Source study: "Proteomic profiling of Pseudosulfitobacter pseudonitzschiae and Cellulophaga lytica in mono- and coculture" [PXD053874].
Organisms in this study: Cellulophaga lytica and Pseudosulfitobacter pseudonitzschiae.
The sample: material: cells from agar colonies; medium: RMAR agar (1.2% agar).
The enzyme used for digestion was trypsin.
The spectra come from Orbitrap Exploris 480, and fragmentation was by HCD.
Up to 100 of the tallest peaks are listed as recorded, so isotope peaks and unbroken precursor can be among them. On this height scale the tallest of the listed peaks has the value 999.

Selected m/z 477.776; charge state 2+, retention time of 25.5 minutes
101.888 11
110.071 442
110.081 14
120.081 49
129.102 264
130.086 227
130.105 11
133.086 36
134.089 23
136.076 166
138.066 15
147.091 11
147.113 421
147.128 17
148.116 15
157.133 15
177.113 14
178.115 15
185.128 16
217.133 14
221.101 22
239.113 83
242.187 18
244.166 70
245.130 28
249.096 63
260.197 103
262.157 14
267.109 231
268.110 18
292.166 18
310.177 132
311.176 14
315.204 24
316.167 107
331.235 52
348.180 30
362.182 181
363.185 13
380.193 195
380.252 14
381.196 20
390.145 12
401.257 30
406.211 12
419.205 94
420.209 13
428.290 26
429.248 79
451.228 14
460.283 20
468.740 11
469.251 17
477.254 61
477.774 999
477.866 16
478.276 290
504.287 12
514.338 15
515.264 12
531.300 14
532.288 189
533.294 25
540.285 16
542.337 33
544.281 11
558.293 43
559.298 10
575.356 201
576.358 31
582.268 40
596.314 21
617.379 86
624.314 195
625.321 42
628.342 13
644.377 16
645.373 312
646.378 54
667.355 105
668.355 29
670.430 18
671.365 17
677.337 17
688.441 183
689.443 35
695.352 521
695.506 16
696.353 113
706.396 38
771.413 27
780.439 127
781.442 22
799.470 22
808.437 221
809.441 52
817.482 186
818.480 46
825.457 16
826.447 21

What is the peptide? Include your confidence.
HELPFAIK
Chance of being right: 99%

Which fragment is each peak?
imm. H 110.07, imm. F 120.08, y1-H2O+ 129.10, y1-NH3+ 130.09, y1-H2O+ isotope 130.11, y1+ 147.11, y1+ isotope 148.12, int AI-CO 157.13, int AI 185.13, int PF-CO 217.13, a2+ 239.11, y2-H2O+ 242.19, int PF 245.13, b2-H2O+ 249.10, y2+ 260.20, b2+ 267.11, b2+ isotope 268.11, int PFA 316.17, y3+ 331.24, b6++ 348.18, b3-H2O+ 362.18, b3-H2O+ isotope 363.19, b3+ 380.19, b3+ isotope 381.20, int LPFA 429.25, p++ 477.77, p++ isotope 478.28, y5+ 575.36, y5+ isotope 576.36, b5+ 624.31, b5+ isotope 625.32, a6+ 667.36, a6+ isotope 668.36, b6-H2O+ 677.34, y6+ 688.44, y6+ isotope 689.44, b6+ 695.35, b6+ isotope 696.35, a7+ 780.44, a7+ isotope 781.44, y7-H2O+ 799.47, b7+ 808.44, b7+ isotope 809.44, y7+ 817.48, y7+ isotope 818.48

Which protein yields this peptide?
Cytochrome c assembly protein (Celly_3147, F0RE09, Cellulophaga lytica), residues 339 to 346.